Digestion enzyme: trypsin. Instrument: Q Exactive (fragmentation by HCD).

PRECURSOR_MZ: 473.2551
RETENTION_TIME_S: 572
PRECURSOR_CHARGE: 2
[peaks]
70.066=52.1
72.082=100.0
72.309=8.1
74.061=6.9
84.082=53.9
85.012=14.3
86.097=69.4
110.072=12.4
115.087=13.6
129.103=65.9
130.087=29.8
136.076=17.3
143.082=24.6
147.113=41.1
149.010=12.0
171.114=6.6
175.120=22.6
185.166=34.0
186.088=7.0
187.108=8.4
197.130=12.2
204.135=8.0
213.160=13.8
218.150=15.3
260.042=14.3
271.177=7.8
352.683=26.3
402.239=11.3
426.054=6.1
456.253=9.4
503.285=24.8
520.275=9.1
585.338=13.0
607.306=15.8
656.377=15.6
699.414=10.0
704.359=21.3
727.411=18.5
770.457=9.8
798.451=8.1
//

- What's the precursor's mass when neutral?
  Computed: 944.496 Da. Method: (m/z − 1.00728) × 2.

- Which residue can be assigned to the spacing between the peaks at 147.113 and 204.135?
  Gap of 57.022 observed, consistent with residue mass 57.021 for glycine (G).

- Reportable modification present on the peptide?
  No, there is none to report.

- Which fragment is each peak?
  70.066  P immonium
72.082  V immonium
74.061  T immonium
84.082  K-NH3 immonium
115.087  a2
129.103  y1-H2O
130.087  y1-NH3
143.082  b2
147.113  y1
171.114  internal AV
187.108  y2-NH3
197.130  internal VP
204.135  y2
352.683  y8^2+
520.275  y6
607.306  y7
704.359  y8

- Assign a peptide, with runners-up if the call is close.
  1. AAVPSGASTGK (prob. 99%)

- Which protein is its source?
  Enolase (eno, Q1PYT0, Kuenenia stuttgartiensis), residues 35 to 45 (shared; other genes: 1).